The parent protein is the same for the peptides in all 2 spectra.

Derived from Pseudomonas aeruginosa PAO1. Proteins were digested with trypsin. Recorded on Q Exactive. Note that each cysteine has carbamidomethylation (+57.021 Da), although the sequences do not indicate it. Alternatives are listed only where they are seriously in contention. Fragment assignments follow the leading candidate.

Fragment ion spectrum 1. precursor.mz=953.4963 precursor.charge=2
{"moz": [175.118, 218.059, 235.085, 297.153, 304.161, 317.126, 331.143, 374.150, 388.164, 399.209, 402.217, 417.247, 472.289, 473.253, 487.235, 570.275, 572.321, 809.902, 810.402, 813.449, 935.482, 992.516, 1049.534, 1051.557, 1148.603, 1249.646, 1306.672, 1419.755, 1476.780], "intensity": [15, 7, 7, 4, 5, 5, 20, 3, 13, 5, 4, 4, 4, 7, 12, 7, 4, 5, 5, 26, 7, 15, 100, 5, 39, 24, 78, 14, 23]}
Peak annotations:
175.118 y1 +R
304.161 y2 +E
417.247 y3 +L
992.516 y9
1049.534 y10 +G
1148.603 y11 +V
1249.646 y12 +T
1306.672 y13 +G
1419.755 y14 +L
1476.780 y15 +G
487.235 b5
809.902 y16-H2O++
810.402 y16-NH3++
218.059 internal-CG
331.143 internal-GIC
388.164 internal-GICG
Sequences that fit:
  VGICGLGTVGGGTFNVLER	0.98

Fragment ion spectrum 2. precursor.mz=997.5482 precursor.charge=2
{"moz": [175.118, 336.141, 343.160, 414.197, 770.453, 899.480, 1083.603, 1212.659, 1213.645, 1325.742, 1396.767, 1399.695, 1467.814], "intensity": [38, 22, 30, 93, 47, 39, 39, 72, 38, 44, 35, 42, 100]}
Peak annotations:
175.118 y1 +R
770.453 y8
899.480 y9 +E
1083.603 y11 +AL
1212.659 y12 +E
1325.742 y13 +L
1396.767 y14 +A
1467.814 y15 +A
343.160 b3 +IND
414.197 b4 +A
Sequences that fit:
  INDAIAALEALEGVSGPVVR	0.99

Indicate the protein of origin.
Homoserine dehydrogenase (hom, P29365).

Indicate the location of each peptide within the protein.
VGICGLGTVGGGTFNVLER (6-24), INDAIAALEALEGVSGPVVR (408-427).

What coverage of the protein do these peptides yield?
39 of its 434 residues (9%).